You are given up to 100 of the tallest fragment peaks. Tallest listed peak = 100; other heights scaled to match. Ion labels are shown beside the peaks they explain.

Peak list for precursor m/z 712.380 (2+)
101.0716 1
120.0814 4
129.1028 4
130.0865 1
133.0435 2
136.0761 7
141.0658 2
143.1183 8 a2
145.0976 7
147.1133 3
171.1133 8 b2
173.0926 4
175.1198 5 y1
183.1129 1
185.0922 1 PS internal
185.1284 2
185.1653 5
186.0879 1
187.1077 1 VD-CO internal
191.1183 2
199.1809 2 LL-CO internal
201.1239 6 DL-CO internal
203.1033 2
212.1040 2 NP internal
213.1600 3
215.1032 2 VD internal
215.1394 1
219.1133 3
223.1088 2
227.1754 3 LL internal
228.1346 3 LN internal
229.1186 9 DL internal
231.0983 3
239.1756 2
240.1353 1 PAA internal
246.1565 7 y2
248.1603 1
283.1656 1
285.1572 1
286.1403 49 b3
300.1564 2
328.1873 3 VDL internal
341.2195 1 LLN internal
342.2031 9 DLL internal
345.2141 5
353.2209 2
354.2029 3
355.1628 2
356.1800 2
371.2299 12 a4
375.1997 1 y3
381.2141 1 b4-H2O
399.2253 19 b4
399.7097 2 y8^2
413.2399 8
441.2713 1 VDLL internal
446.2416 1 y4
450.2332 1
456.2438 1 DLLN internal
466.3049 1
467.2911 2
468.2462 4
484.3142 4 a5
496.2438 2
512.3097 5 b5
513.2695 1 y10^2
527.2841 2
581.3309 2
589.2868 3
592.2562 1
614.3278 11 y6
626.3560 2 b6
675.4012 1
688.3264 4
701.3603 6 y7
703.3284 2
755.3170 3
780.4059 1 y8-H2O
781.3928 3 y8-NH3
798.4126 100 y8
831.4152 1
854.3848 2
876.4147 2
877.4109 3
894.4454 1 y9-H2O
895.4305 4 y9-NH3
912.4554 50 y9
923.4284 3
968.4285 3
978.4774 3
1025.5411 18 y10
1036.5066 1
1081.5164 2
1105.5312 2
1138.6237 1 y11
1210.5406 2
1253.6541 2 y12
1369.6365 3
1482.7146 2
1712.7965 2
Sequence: AVDLLNPSPAAEAR (0.99)
Mods: none; Molecular formula: C61H102N18O21; Calculated mass: 1422.7467 Da; Intensity explained: 71%; Cleavages seen: 11 of 13; From protein: 40S ribosomal protein S27 (SMACR_01302, A0A8S8ZXK5); Taxon: Sordaria macrospora; Neutral mass: 1422.745 Da; Specificity: one end was not made by the enzyme

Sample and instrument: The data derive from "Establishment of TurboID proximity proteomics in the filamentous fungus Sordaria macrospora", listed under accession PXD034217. The origin of the sample is Sordaria macrospora. Conditions of this sample: material: mycelium; medium: Sordaria Westergaard's medium with 50 nM biotin and 40 mg/L arginine; time: 4 days growth; treatment: biotin boost 10 µM, 30 min; extract: biotin affinity purification (Strep-Tactin). Enzyme: trypsin. The spectra were recorded on Q Exactive HF. Fragment peaks have been charge-reduced to 1+ wherever their charge could be determined.